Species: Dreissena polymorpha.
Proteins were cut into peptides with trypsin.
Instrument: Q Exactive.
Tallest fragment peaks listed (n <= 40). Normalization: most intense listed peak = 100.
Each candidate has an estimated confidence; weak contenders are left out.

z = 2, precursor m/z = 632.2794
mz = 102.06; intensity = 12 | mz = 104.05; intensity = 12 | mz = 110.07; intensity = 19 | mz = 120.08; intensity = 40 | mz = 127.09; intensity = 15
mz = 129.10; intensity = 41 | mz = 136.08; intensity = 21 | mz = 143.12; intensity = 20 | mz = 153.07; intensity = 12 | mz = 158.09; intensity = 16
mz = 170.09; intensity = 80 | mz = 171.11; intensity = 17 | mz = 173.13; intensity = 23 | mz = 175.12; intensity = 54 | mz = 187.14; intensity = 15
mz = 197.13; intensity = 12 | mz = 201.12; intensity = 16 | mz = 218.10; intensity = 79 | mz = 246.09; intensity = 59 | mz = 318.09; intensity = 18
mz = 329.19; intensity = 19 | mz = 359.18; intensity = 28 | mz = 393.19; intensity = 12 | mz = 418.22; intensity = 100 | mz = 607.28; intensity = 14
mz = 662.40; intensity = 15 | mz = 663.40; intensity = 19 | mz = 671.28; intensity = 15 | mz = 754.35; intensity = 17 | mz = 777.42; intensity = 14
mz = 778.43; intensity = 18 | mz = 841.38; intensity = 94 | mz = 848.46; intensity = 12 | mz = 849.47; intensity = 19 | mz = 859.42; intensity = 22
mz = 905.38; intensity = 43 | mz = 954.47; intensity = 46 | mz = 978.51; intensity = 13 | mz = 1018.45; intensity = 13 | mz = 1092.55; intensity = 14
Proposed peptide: NMISFYDM(ox)AR (99%)
PTMs: oxidation on M8
Molecular formula: C54H82N14O17S2
Theoretical neutral mass: 1262.5424 Da
Share of listed intensity explained: 52%
Observed mass: 1262.544 Da
Fragment matches:
mz = 102.06; intensity = 12; assignment = ? | mz = 104.05; intensity = 12; assignment = Imm-M | mz = 110.07; intensity = 19; assignment = ? | mz = 120.08; intensity = 40; assignment = Imm-F | mz = 127.09; intensity = 15; assignment = ?
mz = 129.10; intensity = 41; assignment = ? | mz = 136.08; intensity = 21; assignment = Imm-Y | mz = 143.12; intensity = 20; assignment = ? | mz = 153.07; intensity = 12; assignment = ? | mz = 158.09; intensity = 16; assignment = y1-17
mz = 170.09; intensity = 80; assignment = ? | mz = 171.11; intensity = 17; assignment = ? | mz = 173.13; intensity = 23; assignment = ? | mz = 175.12; intensity = 54; assignment = y1 | mz = 187.14; intensity = 15; assignment = ?
mz = 197.13; intensity = 12; assignment = ? | mz = 201.12; intensity = 16; assignment = ? | mz = 218.10; intensity = 79; assignment = a2 | mz = 246.09; intensity = 59; assignment = b2 | mz = 318.09; intensity = 18; assignment = ?
mz = 329.19; intensity = 19; assignment = y3-64 | mz = 359.18; intensity = 28; assignment = b3 | mz = 393.19; intensity = 12; assignment = y3 | mz = 418.22; intensity = 100; assignment = ? | mz = 607.28; intensity = 14; assignment = y5-64
mz = 662.40; intensity = 15; assignment = ? | mz = 663.40; intensity = 19; assignment = ? | mz = 671.28; intensity = 15; assignment = y5 | mz = 754.35; intensity = 17; assignment = y6-64 | mz = 777.42; intensity = 14; assignment = ?
mz = 778.43; intensity = 18; assignment = ? | mz = 841.38; intensity = 94; assignment = y7-64 | mz = 848.46; intensity = 12; assignment = ? | mz = 849.47; intensity = 19; assignment = ? | mz = 859.42; intensity = 22; assignment = ?
mz = 905.38; intensity = 43; assignment = y7 | mz = 954.47; intensity = 46; assignment = y8-64 | mz = 978.51; intensity = 13; assignment = ? | mz = 1018.45; intensity = 13; assignment = y8 | mz = 1092.55; intensity = 14; assignment = ?